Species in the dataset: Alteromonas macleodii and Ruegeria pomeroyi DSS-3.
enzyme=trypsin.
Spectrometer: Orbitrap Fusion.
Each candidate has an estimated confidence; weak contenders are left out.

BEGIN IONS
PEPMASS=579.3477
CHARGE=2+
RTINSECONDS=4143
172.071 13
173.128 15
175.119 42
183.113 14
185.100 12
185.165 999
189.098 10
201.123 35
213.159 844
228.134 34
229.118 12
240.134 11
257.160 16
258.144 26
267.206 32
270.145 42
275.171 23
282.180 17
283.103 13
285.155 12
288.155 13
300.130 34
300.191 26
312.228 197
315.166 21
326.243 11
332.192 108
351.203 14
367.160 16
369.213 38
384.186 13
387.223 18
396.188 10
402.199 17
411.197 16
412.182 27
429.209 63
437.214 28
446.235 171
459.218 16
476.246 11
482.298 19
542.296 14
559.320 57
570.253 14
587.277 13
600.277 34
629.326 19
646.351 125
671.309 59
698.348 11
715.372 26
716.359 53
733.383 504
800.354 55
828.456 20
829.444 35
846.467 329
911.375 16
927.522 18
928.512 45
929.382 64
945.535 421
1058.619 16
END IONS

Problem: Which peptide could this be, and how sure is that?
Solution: VIVISSINGQK (very high)

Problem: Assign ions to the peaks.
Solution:
275.171	y2
332.192	y3
446.235	y4
559.320	y5
646.351	y6
733.383	y7
846.467	y8
945.535	y9
1058.619	y10
213.159	b2
312.228	b3
257.160	y2-18
258.144	y2-17
315.166	y3-17
429.209	y4-17
542.296	y5-17
629.326	y6-17
715.372	y7-18
716.359	y7-17
828.456	y8-18
829.444	y8-17
927.522	y9-18
928.512	y9-17
185.165	a2
172.071	int. NG
173.128	int. IS-28
183.113	int. IS-18
201.123	int. IS
270.145	int. ISS-18
282.180	int. VIS-18
285.155	int. ING
288.155	int. ISS
300.130	int. NGQ
300.191	int. VIS
326.243	int. IVI
387.223	int. VISS
402.199	int. SSIN
Another precursor seems to contribute: AGVEEAYFDR, 2+, precursor 578.77. Ions: y1 175.119, b3 228.134, y3 437.214, y4 600.277, y6 800.354